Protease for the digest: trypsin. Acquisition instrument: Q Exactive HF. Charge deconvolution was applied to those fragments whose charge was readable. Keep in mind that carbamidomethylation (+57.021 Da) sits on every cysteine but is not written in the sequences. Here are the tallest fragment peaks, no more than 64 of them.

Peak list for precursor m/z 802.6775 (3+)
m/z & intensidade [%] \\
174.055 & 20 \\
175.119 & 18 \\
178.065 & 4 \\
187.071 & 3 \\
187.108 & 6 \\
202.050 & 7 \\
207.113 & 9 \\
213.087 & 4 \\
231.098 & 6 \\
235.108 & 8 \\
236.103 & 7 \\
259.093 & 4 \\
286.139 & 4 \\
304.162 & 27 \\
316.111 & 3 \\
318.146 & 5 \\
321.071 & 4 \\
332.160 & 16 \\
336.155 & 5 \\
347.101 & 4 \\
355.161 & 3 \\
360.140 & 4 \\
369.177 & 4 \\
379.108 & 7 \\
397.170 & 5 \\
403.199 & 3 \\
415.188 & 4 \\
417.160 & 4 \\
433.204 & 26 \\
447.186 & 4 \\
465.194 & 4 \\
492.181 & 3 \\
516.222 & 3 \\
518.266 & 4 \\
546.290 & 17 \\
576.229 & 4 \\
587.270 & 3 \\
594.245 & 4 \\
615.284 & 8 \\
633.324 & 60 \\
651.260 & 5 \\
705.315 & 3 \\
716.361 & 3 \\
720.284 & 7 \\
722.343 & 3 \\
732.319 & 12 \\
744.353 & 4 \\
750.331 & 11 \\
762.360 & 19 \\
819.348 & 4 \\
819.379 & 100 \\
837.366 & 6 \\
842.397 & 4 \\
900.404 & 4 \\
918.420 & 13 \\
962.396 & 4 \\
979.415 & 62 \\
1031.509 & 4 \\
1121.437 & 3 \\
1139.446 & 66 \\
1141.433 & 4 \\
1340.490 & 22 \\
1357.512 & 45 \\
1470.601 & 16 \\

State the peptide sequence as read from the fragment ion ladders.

The neutral mass is 2405.011 Da for the 3+ precursor at m/z 802.6775.

y series, C-terminal residue first, counted from water plus a proton (19.018):
y1 175.119: +156.101 = R
y2 304.162: +129.043 = E
y3 433.204: +129.042 = E
y4 546.290: +113.086 = L/I
y5 633.324: +87.034 = S
y6 762.360: +129.036 = E
y7 819.379: +57.019 = G
y8 979.415: +160.036 = C(+57.02)
y9 1139.446: +160.031 = C(+57.02)
y? 1357.512: +218.066 = perhaps A + M(+15.99), or M + S (order unknown)
y? 1470.601: +113.089 = L/I
MH+ - last y ion: 935.42 = a gap (residues unknown)

b fragments, read from the N-terminus, starting with one proton (1.007):
b2 235.108: +234.101 = perhaps A + Y, or F + S, or H + P (order unknown)
b3 336.155: +101.047 = T
b4 465.194: +129.039 = E
b5 594.245: +129.051 = E
b6 651.260: +57.015 = G
b7 750.331: +99.071 = V
b8 837.366: +87.035 = S

Joining the ladders at b 837.366 and y 1470.601: 99.06 = V

The steps fix [234.101]TEEGVSVL[218.066]CCGESLEER, where a mass stands for residues that they leave open. Leu and Ile weigh the same, so both are written L.

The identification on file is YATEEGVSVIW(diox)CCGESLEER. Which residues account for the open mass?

YA weighs 234.100, for the gap of 234.101.
W(diox) weighs 218.069, for the gap of 218.066.
The whole peptide comes to 2405.015 Da, against 2405.011 measured.

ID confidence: 90%
Peak labels: 175.119 [y1], 187.071 [int(EG)], 187.108 [int(VS)], 207.113 [a2], 213.087 [int(TE-H2O)], 231.098 [int(TE)], 235.108 [b2], 259.093 [int(EE)], 286.139 [int(EGV)], 304.162 [y2], 316.111 [int(EEG)], 318.146 [b3-H2O], 321.071 [int(CC)], 332.160 [int(IW(diox))], 336.155 [b3], 347.101 [int(CGE)], 360.140 [int(TEE)], 379.108 [int(W(diox)C)], 415.188 [y3-H2O], 417.160 [int(TEEG)], 433.204 [y3], 447.186 [b4-H2O], 465.194 [b4], 546.290 [y4], 576.229 [b5-H2O], 594.245 [b5], 633.324 [y5], 651.260 [b6], 732.319 [b7-H2O], 744.353 [y6-H2O], 750.331 [b7], 762.360 [y6], 819.348 [b8-H2O], 819.379 [y7], 837.366 [b8], 918.420 [b9-H2O], 962.396 [y8-NH3], 979.415 [y8], 1031.509 [b10-H2O], 1121.437 [y9-H2O], 1139.446 [y9], 1340.490 [y10-NH3], 1357.512 [y10], 1470.601 [y11]